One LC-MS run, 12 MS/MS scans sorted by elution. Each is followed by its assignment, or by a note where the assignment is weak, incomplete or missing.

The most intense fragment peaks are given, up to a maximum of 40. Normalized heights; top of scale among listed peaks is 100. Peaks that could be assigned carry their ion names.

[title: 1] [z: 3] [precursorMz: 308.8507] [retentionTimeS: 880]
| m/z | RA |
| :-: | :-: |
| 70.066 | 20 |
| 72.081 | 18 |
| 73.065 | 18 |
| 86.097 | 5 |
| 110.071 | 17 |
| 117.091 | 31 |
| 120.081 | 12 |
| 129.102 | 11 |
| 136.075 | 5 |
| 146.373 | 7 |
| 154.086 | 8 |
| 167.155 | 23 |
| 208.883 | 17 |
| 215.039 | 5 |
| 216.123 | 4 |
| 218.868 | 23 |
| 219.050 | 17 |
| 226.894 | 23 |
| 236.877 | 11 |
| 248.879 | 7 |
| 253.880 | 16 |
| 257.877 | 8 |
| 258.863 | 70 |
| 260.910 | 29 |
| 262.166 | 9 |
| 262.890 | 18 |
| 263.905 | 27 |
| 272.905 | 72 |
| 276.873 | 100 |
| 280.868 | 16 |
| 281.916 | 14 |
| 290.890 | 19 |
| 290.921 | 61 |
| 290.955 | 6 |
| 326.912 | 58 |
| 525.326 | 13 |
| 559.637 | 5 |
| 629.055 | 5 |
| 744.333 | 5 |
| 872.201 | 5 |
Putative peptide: unknown

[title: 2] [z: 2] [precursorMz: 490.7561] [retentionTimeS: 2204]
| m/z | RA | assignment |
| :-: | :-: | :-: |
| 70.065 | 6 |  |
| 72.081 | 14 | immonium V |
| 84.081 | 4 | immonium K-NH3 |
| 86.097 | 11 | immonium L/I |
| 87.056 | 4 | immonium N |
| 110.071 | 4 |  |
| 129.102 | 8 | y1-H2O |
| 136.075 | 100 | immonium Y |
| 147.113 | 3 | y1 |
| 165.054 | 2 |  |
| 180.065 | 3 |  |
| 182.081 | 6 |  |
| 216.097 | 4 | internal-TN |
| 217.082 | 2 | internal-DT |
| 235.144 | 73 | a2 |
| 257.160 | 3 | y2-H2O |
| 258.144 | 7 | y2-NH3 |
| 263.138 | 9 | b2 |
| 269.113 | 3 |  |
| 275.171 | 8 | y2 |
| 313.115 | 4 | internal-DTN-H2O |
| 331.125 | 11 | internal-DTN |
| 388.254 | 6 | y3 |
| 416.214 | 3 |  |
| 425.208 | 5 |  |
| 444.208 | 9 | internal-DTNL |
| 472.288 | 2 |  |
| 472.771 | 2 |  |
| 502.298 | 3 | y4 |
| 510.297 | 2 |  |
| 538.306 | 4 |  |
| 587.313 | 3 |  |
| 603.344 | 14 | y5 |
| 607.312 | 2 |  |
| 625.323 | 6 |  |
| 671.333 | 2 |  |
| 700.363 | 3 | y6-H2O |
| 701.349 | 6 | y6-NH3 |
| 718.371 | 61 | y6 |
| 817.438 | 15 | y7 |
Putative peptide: YVDTNLQK 99%

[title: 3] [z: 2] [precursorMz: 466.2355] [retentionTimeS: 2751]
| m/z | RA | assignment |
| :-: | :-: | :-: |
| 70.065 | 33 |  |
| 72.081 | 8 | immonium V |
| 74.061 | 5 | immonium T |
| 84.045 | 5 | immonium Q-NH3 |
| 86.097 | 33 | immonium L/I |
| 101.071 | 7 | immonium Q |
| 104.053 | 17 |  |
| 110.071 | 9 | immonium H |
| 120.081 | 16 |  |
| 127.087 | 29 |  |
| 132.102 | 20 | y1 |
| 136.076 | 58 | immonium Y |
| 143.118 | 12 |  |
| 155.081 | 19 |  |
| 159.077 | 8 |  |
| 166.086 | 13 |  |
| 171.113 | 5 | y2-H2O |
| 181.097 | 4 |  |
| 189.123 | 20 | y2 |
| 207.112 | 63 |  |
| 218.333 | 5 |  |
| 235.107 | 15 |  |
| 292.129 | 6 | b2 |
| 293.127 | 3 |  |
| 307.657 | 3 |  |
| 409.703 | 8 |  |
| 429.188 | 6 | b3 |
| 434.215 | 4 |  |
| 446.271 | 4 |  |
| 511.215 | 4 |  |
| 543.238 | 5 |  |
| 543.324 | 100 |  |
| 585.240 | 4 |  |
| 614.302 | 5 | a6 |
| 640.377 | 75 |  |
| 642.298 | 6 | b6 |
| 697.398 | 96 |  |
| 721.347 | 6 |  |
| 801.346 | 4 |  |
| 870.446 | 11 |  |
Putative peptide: YQHGGVTGL 95%

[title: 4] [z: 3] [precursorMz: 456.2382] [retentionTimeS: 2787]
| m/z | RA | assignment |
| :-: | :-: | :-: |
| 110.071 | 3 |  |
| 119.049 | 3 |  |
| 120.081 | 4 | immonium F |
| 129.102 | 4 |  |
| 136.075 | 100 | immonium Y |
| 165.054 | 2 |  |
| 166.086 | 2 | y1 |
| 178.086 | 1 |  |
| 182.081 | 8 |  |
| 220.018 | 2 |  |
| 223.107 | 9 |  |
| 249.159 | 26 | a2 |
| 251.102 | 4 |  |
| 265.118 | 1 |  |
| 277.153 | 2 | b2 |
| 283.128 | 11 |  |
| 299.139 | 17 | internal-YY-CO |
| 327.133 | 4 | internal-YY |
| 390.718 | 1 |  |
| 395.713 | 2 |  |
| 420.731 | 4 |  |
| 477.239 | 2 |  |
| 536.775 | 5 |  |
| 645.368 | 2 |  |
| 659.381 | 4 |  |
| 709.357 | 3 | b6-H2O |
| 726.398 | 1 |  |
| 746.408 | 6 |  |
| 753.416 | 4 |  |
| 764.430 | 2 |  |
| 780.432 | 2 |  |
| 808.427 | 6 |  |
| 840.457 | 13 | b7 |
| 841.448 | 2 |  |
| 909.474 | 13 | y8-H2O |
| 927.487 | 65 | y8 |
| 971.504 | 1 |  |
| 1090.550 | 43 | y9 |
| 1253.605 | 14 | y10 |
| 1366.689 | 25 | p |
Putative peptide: LYYISSILM[Oxidation]TF 35%

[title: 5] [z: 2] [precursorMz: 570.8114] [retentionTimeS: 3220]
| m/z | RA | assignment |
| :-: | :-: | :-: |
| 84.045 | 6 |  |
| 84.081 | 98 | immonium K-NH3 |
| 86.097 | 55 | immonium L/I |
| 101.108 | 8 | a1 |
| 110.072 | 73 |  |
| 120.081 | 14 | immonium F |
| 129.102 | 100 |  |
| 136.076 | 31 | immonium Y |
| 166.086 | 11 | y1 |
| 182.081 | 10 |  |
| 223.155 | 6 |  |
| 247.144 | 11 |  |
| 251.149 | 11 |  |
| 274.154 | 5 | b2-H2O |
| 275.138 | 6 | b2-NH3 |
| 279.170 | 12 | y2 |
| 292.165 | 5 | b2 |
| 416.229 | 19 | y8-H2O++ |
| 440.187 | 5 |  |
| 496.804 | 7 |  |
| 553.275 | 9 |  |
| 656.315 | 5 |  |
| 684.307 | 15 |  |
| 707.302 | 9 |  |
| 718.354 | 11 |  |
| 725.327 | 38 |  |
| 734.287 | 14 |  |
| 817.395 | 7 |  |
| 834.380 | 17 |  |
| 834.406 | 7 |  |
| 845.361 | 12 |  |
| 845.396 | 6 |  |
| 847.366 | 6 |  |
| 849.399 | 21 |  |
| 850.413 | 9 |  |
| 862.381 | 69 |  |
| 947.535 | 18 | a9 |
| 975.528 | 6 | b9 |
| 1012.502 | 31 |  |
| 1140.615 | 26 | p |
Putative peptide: KYNSRAAALF 85%

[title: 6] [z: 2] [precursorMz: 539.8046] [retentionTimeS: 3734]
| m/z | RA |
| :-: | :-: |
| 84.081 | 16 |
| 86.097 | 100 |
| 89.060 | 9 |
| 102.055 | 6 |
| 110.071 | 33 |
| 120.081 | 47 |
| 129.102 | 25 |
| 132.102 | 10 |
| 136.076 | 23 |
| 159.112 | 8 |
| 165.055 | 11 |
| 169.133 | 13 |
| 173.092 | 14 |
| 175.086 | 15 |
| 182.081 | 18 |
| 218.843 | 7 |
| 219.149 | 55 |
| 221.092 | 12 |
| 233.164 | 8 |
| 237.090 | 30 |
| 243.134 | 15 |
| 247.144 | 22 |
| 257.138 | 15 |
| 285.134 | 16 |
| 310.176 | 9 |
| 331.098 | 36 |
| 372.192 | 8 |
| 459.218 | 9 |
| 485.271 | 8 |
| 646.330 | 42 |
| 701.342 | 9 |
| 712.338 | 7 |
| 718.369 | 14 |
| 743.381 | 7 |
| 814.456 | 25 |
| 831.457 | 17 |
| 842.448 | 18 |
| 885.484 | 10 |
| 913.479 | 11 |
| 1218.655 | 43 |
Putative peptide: not identified

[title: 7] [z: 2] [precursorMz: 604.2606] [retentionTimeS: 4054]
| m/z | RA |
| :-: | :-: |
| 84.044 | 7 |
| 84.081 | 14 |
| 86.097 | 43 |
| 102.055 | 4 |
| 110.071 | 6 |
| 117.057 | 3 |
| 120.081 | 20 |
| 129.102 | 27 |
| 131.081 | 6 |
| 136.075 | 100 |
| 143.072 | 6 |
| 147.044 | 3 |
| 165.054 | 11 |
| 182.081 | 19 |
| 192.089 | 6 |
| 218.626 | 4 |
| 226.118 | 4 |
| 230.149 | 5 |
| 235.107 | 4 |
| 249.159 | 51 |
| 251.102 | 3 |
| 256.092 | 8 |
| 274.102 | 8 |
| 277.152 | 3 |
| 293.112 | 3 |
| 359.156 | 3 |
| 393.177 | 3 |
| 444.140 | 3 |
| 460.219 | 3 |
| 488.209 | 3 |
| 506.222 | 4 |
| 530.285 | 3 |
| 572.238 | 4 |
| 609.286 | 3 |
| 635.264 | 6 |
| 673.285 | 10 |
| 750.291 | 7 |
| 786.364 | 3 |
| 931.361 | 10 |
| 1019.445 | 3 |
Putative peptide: none found

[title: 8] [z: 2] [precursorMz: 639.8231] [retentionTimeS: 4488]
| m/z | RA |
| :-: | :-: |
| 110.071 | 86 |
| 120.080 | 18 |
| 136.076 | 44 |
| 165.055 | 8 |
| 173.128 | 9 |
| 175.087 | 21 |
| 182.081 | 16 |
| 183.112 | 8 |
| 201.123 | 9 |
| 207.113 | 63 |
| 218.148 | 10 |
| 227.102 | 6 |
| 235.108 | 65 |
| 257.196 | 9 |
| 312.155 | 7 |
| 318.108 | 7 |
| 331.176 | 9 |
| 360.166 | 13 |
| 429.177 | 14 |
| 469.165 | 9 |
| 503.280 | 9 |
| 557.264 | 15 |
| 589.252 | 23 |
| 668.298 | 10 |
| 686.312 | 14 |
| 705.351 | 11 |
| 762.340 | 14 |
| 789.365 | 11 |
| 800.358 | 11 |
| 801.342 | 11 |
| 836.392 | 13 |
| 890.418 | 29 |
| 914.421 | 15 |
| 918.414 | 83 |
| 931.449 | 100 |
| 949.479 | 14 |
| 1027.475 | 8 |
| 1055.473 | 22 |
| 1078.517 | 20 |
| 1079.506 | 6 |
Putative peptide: none found

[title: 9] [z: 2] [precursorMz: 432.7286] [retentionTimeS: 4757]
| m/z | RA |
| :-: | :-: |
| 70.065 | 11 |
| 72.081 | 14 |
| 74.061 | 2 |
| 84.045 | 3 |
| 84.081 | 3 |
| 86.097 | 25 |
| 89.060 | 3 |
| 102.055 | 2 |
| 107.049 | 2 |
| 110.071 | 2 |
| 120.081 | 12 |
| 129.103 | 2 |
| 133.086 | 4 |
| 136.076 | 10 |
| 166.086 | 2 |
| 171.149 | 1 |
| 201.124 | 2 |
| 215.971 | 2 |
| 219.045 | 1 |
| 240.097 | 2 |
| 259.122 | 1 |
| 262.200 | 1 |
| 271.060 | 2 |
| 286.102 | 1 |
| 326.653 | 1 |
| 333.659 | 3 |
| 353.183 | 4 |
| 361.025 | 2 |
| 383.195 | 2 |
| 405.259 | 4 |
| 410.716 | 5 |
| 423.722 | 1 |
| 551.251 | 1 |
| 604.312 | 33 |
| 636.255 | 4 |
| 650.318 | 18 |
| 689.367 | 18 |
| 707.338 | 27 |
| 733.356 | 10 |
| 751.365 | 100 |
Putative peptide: unidentified

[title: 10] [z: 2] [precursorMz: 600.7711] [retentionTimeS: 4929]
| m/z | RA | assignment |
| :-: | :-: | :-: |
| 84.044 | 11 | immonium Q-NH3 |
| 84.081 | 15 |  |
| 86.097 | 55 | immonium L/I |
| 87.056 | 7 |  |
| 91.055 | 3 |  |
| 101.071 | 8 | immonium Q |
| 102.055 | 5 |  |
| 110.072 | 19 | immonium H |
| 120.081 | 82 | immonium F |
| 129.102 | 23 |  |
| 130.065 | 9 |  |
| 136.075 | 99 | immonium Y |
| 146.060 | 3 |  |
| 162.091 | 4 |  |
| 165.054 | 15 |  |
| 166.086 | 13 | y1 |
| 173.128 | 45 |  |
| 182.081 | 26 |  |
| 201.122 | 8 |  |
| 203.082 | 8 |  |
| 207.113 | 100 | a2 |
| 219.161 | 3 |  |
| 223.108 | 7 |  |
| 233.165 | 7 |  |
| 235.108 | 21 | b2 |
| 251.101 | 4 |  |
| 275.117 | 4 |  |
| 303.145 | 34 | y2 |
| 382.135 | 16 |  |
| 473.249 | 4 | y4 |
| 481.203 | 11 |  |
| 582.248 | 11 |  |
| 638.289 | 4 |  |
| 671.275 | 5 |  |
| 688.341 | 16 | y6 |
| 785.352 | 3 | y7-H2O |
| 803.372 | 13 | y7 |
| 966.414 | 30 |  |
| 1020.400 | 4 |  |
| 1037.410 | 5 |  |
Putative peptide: SFYDSQGIHF 95%

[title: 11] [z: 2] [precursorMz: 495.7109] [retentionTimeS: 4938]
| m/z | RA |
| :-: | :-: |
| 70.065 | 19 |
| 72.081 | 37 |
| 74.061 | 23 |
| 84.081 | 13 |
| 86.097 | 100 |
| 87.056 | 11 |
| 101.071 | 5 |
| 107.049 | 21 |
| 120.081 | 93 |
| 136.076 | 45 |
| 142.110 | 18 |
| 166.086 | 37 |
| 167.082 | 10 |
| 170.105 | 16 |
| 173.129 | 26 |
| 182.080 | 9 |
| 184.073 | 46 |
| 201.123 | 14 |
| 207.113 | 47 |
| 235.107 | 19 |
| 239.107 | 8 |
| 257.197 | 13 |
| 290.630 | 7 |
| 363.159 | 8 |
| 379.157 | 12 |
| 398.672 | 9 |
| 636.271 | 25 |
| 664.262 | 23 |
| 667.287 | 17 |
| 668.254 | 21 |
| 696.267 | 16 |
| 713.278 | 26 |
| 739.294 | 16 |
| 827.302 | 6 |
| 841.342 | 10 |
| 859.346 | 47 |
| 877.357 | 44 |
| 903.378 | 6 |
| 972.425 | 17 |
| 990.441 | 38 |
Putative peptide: no reliable match

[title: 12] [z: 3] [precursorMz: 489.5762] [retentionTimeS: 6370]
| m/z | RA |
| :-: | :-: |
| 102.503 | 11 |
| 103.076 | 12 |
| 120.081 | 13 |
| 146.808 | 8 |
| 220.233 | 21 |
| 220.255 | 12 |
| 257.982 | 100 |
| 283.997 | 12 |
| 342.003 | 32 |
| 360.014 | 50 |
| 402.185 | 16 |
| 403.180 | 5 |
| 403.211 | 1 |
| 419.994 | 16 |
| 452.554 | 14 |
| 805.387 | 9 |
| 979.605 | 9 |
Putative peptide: no reliable match

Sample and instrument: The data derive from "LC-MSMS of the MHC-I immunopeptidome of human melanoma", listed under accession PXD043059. Sample organism: Homo sapiens. The sample: extract: MHC class I immunoprecipitated peptides. Digestion enzyme: none used. MS/MS acquired on orbitrap.